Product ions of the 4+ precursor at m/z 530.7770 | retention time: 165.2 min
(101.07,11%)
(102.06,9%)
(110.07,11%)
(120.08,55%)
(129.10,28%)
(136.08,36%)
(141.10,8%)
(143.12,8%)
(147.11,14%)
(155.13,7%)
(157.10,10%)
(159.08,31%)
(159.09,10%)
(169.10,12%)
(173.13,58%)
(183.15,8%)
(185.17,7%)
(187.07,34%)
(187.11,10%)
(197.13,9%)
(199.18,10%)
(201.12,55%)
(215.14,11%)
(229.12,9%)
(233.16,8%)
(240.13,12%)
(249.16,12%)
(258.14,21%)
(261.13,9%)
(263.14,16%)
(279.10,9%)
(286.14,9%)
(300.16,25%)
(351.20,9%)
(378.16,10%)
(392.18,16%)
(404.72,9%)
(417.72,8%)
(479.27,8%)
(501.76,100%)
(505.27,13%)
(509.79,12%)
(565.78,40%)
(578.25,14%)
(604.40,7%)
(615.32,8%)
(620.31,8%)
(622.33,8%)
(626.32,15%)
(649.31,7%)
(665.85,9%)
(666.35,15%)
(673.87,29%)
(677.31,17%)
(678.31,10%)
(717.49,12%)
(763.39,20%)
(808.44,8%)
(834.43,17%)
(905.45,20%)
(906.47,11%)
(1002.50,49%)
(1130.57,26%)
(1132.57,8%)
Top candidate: DALYDVITVGAPAAHFQGFK [0.99]
Molecular formula: C99H146N24O28
Calculated monoisotopic mass: 2119.0738 Da
Precursor mass error: +2.4 ppm
Intensity explained: 75%
Bond coverage: 15 of 19
Species: Homo sapiens
Marked peaks:
(101.07,11%) "Imm-Q"
(102.06,9%) "none"
(110.07,11%) "Imm-H"
(120.08,55%) "Imm-F"
(129.10,28%) "y1-H2O"
(136.08,36%) "Imm-Y"
(141.10,8%) "AP-CO internal"
(143.12,8%) "none"
(147.11,14%) "y1"
(155.13,7%) "none"
(157.10,10%) "VG internal"
(159.08,31%) "a2"
(159.09,10%) "none"
(169.10,12%) "AP internal"
(173.13,58%) "TV-CO internal"
(183.15,8%) "none"
(185.17,7%) "none"
(187.07,34%) "b2"
(187.11,10%) "none"
(197.13,9%) "IT-H2O internal"
(199.18,10%) "none"
(201.12,55%) "TV internal"
(215.14,11%) "IT internal"
(229.12,9%) "none"
(233.16,8%) "none"
(240.13,12%) "y4^2+"
(249.16,12%) "none"
(258.14,21%) "TVG internal"
(261.13,9%) "none"
(263.14,16%) "none"
(279.10,9%) "YD internal"
(286.14,9%) "none"
(300.16,25%) "b3"
(351.20,9%) "y3"
(378.16,10%) "YDV internal"
(392.18,16%) "LYD internal"
(404.72,9%) "none"
(417.72,8%) "y7^2+"
(479.27,8%) "y4"
(501.76,100%) "y9^2+"
(505.27,13%) "none"
(509.79,12%) "none"
(565.78,40%) "y11^2+"
(578.25,14%) "b5"
(604.40,7%) "none"
(615.32,8%) "y12^2+"
(620.31,8%) "none"
(622.33,8%) "none"
(626.32,15%) "y5"
(649.31,7%) "a6"
(665.85,9%) "y13^2+"
(666.35,15%) "none"
(673.87,29%) "none"
(677.31,17%) "b6"
(678.31,10%) "none"
(717.49,12%) "none"
(763.39,20%) "y6"
(808.44,8%) "none"
(834.43,17%) "y7"
(905.45,20%) "y8"
(906.47,11%) "none"
(1002.50,49%) "y9"
(1130.57,26%) "y11"
(1132.57,8%) "none"

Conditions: Organism(s): Homo sapiens. Protease for the digest: trypsin. The technique used to fragment the peptides was HCD.